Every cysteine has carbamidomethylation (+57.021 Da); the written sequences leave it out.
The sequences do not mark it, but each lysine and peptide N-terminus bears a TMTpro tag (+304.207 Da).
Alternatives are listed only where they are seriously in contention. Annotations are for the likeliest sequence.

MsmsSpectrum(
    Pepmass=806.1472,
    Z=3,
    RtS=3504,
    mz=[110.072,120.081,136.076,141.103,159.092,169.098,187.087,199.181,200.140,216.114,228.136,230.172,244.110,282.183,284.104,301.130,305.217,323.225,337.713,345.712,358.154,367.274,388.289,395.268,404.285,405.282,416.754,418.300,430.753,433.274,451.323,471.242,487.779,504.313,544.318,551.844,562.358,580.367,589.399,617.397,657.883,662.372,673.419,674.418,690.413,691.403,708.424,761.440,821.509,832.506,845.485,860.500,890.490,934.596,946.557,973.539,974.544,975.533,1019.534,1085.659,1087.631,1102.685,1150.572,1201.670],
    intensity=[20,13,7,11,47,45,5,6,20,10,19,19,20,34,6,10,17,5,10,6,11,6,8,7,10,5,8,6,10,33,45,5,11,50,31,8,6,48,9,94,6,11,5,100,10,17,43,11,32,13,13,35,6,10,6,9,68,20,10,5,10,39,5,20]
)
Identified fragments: int(PA-CO) at 141.103 | imm. W at 159.092 | int(PA) at 169.098 | int(NI-CO) at 200.140 | int(GW-CO) at 216.114 | int(NI) at 228.136 | int(GW) at 244.110 | int(IPA) at 282.183 | int(WN) at 301.130 | intact tag at 305.217 | y3-H2O 2+ at 345.712 | int(GWN) at 358.154 | int(IPAL) at 395.268 | a1 at 405.282 | b1 at 433.274 | y1 at 451.323 | b2 at 504.313 | y7 2+ at 551.844 | y2-H2O at 562.358 | y2 at 580.367 | a3 at 589.399 | b3 at 617.397 | b4 at 674.418 | y3-H2O at 690.413 | y3-NH3 at 691.403 | y3 at 708.424 | y4 at 821.509 | a5 at 832.506 | b5 at 860.500 | y5 at 934.596 | b6 at 974.544 | y7-NH3 at 1085.659 | b7 at 1087.631 | y7 at 1102.685 | b8 at 1201.670
Putative peptide: QAIGWNINIPALLQEK
Conf.: 99%
Molecular formula: C99[13C]14H184N24[15N]4O29
Precursor mass error: +2.6 ppm
Backbone bonds with an ion: 14 of 15
Protein: WD repeat-containing protein 37 (Wdr37, Q8CBE3)
Residues: 481-496
Observed mass: 2415.420 Da

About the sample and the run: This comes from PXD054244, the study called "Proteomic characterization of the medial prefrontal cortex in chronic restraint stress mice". The biological source of the sample is Mus musculus. Sample conditions: material: medial prefrontal cortex. Protein digestion was performed with trypsin. Mass spectrometer: Orbitrap Fusion Lumos.